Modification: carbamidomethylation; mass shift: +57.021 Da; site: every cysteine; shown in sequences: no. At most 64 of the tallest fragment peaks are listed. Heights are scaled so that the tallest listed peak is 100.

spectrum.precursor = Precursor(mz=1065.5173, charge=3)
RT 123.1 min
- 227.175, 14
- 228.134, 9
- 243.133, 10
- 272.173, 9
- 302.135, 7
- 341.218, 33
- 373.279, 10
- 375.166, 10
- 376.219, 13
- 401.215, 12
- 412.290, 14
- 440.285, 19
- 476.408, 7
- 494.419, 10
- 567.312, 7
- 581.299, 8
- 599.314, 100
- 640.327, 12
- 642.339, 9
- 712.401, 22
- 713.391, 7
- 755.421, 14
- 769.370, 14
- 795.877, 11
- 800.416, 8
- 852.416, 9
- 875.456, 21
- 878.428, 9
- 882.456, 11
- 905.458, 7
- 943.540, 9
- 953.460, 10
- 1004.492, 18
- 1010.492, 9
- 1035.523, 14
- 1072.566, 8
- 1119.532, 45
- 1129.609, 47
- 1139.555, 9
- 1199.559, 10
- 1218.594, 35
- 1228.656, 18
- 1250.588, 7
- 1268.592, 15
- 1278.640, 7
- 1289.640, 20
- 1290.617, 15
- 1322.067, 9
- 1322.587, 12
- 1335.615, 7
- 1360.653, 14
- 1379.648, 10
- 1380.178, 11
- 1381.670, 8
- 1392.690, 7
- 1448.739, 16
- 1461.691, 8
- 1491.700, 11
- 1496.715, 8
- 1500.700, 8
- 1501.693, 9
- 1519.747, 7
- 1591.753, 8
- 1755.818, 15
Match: ALEGDAEYEEKILELMAAVDEYIPTPER
Confidence in the match: good, 90%
Mods: none; Chemical formula: C141H220N32O50S; Precursor error: -2.4 ppm; Matched intensity: 40%; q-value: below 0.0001; Protein: Elongation factor Tu (tuf, A0ABN3ZL50); Species: Bacillus atrophaeus; Order taken from the database: A1-L13, P24-T25, P26-R28
Fragment annotation: 401.22 -> y3, 581.30 -> y5-18, 599.31 -> y5, 712.40 -> y6, 795.88 -> b14(2+), 852.42 -> b15(2+), 875.46 -> y7, 953.46 -> b17(2+), 1004.49 -> y8, 1119.53 -> y9, 1218.59 -> y10, 1289.64 -> y11, 1360.65 -> y12, 1461.69 -> b13, 1491.70 -> y13, 1496.72 -> y26-18(2+), 1501.69 -> b27-18(2+)

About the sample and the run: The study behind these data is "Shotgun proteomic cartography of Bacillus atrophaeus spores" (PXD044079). The biological source of the sample is Bacillus atrophaeus ATCC 9372. Sample details: strain: ATCC 9372; material: spores; extract: SDS-PAGE single band, trypsin digest. Protease used: trypsin. Acquired on Q Exactive HF.